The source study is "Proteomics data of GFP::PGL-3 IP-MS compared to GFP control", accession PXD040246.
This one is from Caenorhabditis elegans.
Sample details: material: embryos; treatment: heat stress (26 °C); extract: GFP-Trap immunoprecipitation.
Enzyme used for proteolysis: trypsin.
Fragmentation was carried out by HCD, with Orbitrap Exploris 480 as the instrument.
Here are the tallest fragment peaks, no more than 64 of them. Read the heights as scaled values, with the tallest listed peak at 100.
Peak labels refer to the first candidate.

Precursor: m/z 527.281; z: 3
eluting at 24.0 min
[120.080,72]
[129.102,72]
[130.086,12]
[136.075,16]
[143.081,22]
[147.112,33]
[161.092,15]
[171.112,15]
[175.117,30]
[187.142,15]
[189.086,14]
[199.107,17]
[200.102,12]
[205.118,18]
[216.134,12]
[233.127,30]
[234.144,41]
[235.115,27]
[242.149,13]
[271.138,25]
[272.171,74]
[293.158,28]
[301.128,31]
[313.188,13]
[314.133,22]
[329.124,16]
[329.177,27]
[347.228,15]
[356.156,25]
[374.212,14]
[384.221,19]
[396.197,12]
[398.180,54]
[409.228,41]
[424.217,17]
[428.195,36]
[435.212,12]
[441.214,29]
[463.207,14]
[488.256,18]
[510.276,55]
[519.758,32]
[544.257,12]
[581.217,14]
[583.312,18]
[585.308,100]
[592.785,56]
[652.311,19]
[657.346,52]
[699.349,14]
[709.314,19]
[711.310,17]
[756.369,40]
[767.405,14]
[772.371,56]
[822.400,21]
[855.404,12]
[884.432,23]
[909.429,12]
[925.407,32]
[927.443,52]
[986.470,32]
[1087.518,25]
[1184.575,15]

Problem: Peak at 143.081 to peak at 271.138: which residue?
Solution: The spacing comes out at 128.057. That corresponds to glutamine (Q), residue mass 128.059.

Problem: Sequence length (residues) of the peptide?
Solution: 15 residues long.

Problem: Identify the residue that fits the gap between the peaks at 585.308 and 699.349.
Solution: The residue mass of asparagine (N) is 114.043, which matches the gap of 114.041.

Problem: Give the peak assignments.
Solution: 143.081 b2; 175.117 y1; 271.138 b3; 293.158 y5 2+; 374.212 y3; 384.221 b4; 488.256 y4; 583.312 b6; 585.308 y5; 699.349 y6; 756.369 y7; 884.432 y8

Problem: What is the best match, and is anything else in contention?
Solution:
- AAQLQALQGNPNAQR | 0.99

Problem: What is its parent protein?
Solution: CID domain-containing protein (nrd-1, O01864), residues 411 to 425.

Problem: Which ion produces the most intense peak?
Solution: m/z 585.308 corresponds to y5, i.e. the last 5 residues (PNAQR), charge 1+.